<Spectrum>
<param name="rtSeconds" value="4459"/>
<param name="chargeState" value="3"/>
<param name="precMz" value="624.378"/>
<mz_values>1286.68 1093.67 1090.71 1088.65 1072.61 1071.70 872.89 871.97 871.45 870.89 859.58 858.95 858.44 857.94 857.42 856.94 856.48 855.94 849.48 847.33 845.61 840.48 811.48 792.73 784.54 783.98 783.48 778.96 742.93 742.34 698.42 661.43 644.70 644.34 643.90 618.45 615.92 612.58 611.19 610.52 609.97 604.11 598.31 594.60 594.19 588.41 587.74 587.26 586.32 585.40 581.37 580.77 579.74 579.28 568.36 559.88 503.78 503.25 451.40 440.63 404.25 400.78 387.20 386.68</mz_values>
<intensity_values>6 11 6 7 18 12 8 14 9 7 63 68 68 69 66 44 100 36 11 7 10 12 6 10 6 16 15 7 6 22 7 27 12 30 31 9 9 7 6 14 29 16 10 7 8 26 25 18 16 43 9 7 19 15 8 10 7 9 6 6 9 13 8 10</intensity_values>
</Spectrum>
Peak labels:
* 585.40 = y5
* 698.42 = y6 +I
* 811.48 = y7 +L
* 1071.70 = y9 +PY
* 400.78 = b5++
* 587.74 = b8++ +PYL
* 1286.68 = b9 +I
* 643.90 = b9++
* 742.34 = b11++ +PV
* 792.73 = b12++ +T
* 849.48 = b13++ +L
* 568.36 = y5-NH3
* 598.31 = b3-NH3
* 783.48 = b5-NH3 or b12-H2O++
* 618.45 = precursor-H2O+++
* 586.32 = y5 13C
Best candidate: [+304.2071]-GRPNAPYLIPVTLR (secure)
Modified residues: a TMTpro tag on the N-terminus; Calculated mass: 1870.1113 Da; Intensity explained: 20%; From protein: Deoxyribonuclease YcfH (KY5_3352c, A0A291Q996); Organism: Streptomyces formicae; Order not fixed by the main ion series: G1-A5, P6-Y7, P10-V11

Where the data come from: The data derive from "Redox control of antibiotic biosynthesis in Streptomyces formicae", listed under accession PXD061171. The sample was sourced from Streptomyces formicae. Recorded for this sample: material: whole-cell biomass; medium: SFM agar; time: 5 days growth. Digestion enzyme: trypsin. Fragmentation by CID; spectra measured on Orbitrap Eclipse. Fragment m/z values are accurate only to about 0.5.